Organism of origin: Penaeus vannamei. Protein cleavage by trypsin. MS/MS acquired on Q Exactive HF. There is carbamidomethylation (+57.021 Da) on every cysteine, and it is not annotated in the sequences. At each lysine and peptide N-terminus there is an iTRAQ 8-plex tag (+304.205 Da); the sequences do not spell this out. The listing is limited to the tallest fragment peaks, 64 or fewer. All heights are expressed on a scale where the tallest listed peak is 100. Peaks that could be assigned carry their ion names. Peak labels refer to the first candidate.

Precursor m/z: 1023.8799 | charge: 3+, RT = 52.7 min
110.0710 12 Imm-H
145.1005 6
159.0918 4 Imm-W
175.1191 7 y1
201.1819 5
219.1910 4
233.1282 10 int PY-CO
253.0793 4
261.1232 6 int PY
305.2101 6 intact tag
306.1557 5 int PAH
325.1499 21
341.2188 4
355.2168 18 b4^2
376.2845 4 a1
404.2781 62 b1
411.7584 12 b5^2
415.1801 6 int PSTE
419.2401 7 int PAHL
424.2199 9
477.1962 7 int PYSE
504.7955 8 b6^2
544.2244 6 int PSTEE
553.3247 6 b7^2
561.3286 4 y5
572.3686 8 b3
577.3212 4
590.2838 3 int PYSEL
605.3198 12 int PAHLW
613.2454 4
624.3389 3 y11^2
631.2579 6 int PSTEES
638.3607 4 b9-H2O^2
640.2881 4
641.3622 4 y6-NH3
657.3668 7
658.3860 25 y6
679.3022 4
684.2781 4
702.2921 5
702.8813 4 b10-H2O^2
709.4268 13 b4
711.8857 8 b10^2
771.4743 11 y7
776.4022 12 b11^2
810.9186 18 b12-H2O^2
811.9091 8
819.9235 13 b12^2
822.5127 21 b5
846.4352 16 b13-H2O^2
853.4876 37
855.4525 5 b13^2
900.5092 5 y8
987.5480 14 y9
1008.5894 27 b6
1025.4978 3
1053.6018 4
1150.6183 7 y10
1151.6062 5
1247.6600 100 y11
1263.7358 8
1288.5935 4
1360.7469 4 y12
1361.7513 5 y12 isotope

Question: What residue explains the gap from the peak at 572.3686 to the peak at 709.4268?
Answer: The gap equals 137.0582 and corresponds to histidine (H), which has a residue mass of 137.0589.

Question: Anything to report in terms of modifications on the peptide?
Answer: No modification to report.

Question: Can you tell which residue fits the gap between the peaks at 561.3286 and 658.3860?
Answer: The gap is 97.0574, which matches proline (P), residue mass 97.0528.

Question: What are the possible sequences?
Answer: VPAHLWPSTEESAIPYSELPATLTR
Confidence: 99%
Competing matches: none close